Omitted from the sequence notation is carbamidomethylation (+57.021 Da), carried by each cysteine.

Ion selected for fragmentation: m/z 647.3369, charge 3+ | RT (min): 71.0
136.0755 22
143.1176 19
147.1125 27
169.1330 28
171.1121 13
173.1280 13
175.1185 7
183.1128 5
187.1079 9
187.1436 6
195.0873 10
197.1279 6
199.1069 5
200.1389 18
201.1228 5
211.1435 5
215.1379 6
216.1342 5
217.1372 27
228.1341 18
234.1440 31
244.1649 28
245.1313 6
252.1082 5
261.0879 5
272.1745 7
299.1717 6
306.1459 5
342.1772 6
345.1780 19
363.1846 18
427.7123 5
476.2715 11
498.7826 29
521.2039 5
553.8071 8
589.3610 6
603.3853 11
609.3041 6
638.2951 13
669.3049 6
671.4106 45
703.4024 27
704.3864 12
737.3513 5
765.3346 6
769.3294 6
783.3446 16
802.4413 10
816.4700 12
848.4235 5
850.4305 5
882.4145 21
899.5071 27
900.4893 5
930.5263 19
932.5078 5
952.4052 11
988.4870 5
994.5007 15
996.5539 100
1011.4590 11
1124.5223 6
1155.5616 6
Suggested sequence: IMEAHSNVQNLNLIESK - 99%
Formula: C82H138N24O28S; Calculated monoisotopic mass: 1938.9833 Da; Share of listed intensity explained: 31%; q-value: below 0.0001; Taxon: Mytilus edulis; Measured neutral mass: 1938.989 Da; Order taken from the database: I1-M2, E3-S6
Explained peaks: 147.1125 y1, 216.1342 y2-H2O, 217.1372 a2, 234.1440 y2, 245.1313 b2, 342.1772 internal NVQ, 345.1780 y3-H2O, 363.1846 y3, 476.2715 y4, 589.3610 y5, 669.3049 b6, 703.4024 y6, 765.3346 b7-H2O, 783.3446 b7, 816.4700 y7, 848.4235 y15++, 882.4145 b8, 930.5263 y8, 1124.5223 b10

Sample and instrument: The sample derives from Mytilus edulis. Sample conditions: material: digestive gland mitochondria; extract: phosphoprotein enrichment; treatment: normoxic control. Proteolytic enzyme: trypsin. Source instrument: Q Exactive.